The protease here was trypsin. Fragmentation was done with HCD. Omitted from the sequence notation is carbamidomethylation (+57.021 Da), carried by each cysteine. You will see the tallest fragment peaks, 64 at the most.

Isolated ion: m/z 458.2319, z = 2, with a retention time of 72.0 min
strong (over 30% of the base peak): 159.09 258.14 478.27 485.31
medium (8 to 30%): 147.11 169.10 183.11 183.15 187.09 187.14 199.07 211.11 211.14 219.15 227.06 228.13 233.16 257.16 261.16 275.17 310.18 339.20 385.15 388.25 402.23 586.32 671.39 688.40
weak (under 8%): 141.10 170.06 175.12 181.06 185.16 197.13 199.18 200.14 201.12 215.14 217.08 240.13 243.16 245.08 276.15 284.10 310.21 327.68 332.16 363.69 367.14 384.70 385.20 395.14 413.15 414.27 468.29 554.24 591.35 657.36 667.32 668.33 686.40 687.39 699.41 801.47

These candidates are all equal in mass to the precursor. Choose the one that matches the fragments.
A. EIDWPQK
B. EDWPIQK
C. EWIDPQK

B: EDWPIQK.

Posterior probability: 0.99
Labelled peaks: 147.11 y1, 275.17 y2, 388.25 y3, 485.31 y4, 243.16 y4^2+, 671.39 y5, 245.08 b2, 257.16 y2-H2O, 258.14 y2-NH3, 468.29 y4-NH3, 327.68 y5-NH3^2+, 384.70 y6-H2O^2+, 385.20 y6-NH3^2+, 227.06 b2-H2O, 413.15 b3-H2O, 217.08 a2, 183.15 internal PI-CO, 211.14 internal PI, 339.20 internal PIQ, 159.09 W immonium